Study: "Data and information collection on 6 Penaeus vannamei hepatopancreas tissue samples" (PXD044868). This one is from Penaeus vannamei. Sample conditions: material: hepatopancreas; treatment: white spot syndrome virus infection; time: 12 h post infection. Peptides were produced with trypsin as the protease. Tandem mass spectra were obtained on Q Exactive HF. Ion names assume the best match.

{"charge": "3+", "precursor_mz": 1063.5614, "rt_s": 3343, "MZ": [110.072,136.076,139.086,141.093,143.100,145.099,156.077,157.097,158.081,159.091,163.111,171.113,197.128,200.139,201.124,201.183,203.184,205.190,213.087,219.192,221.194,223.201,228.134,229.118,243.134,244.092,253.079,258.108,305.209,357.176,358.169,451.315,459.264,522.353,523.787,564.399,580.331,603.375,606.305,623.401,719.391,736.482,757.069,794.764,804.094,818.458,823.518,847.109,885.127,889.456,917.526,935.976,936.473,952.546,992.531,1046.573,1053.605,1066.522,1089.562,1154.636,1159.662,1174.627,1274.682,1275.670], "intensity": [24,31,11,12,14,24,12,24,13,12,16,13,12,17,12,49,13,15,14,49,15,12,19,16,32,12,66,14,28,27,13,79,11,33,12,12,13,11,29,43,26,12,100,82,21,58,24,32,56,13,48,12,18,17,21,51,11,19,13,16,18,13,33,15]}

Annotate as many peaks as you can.
internal ENL at 357.18 | y1 at 451.32 | y2 at 522.35 | b3 at 606.31 | y3 at 623.40 | b4 at 719.39 | y4 at 736.48 | b5 at 818.46 | y5 at 823.52 | b6 at 917.53 | y6 at 952.55 | b7 at 1046.57 | y7 at 1053.61 | y8 at 1154.64 | b8 at 1159.66 | b9 at 1274.68

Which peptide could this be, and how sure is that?
[+304.2054]-GEDIVVEIDFENLQETTESLTAK[+304.2054] (high)

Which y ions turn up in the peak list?
y1, y2, y3, y4, y5, y6, y7 and y8.

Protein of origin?
Ecdysteroid-regulated protein (C7M84_014451, A0A3R7MQJ8), residues 81 to 103; the same sequence is also encoded elsewhere (other genes: 2).

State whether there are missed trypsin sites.
None present.

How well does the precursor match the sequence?
The error is +0.8 ppm relative to the theoretical m/z of 1063.5605.